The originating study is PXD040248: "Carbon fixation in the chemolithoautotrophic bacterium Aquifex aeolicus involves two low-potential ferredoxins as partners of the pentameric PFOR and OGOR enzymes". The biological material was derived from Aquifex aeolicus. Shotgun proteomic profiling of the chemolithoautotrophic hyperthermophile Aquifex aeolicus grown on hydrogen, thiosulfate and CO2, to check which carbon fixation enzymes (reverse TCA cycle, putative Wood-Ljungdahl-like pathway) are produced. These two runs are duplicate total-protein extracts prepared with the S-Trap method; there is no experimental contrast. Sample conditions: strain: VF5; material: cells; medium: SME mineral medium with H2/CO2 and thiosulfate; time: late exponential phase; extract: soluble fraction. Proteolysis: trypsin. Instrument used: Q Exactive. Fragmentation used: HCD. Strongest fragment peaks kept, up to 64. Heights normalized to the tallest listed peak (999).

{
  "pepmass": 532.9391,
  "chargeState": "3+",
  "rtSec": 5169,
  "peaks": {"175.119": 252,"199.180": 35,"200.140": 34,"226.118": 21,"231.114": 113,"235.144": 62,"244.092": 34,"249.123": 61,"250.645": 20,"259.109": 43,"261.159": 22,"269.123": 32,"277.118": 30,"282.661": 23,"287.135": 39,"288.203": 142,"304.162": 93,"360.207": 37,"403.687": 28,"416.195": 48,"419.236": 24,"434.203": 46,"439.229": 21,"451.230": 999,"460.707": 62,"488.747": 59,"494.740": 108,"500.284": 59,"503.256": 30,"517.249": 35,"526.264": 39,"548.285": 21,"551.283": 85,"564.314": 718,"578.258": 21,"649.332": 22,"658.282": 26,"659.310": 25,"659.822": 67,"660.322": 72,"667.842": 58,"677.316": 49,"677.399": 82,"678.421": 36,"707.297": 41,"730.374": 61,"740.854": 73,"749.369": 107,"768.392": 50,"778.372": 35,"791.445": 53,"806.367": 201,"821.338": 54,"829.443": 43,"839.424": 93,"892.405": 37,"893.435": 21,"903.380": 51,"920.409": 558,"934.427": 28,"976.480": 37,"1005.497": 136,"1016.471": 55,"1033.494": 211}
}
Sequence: VYREEENLIFER
Conf.: 99%
PTMs: none
Precursor mass error: +0.7 ppm
Share of listed intensity explained: 70%
Bonds covered: 10 of 11
Neutral mass: 1595.795 Da
Order taken from the database: none
Ion assignments:
  175.12 y1
  304.16 y2
  451.23 y3
  226.12 y3++
  564.31 y4
  282.66 y4++
  677.40 y5
  791.45 y6
  667.84 y10++
  749.37 y11++
  419.24 b3
  548.29 b4
  806.37 b6
  403.69 b6++
  920.41 b7
  460.71 b7++
  1033.49 b8
  517.25 b8++
  287.14 y2-NH3
  434.20 y3-NH3
  740.85 y11-NH3++
  659.31 b5-H2O
  903.38 b7-NH3
  1016.47 b8-NH3
  235.14 a2
  778.37 a6
  1005.50 a8
  244.09 internal EN
  261.16 internal IF
  578.26 internal YREE
Likely interfering peptide: EFGGEVHAEISYTR [z=3] - b2 277.12, y3 439.23, y4 526.26, y6 768.39, y7 839.42, y8 976.48